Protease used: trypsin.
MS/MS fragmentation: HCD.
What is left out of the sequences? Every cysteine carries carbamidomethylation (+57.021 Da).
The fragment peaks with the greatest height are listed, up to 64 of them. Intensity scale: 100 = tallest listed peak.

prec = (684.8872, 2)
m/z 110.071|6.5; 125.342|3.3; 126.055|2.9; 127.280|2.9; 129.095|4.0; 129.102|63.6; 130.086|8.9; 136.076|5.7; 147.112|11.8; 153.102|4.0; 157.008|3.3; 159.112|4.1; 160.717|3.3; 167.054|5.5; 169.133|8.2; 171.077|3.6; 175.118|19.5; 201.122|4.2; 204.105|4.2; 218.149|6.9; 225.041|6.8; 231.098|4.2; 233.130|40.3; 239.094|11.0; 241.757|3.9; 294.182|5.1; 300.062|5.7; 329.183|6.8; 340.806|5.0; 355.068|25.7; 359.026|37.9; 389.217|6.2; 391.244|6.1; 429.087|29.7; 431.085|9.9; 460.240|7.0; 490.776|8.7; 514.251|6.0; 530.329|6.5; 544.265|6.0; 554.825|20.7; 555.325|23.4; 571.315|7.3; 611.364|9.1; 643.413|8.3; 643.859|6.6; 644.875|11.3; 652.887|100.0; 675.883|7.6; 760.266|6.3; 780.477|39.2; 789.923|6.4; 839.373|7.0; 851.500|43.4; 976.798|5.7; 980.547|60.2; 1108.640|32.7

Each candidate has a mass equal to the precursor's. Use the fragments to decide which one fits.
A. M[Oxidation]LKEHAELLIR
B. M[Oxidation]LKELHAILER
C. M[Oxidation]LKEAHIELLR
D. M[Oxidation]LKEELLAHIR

C fits best. Matched b and y ions stand at 9 for A, 9 for B, 11 for C and 8 for D.

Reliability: almost certain, 99%
Assigned peaks: precursor-CH4SO 2+ 652.887, y8 980.547, y7 851.500, a2 233.130, y6 780.477, y9 1108.640, y9 2+ M+1 555.325, y9 2+ 554.825, y1 175.118, y10 2+ 611.364, y8 2+ 490.776, y5 643.413, precursor-H2O 2+ 675.883, internal KEA 329.183, Imm-H 110.071, y4 530.329, b3 389.217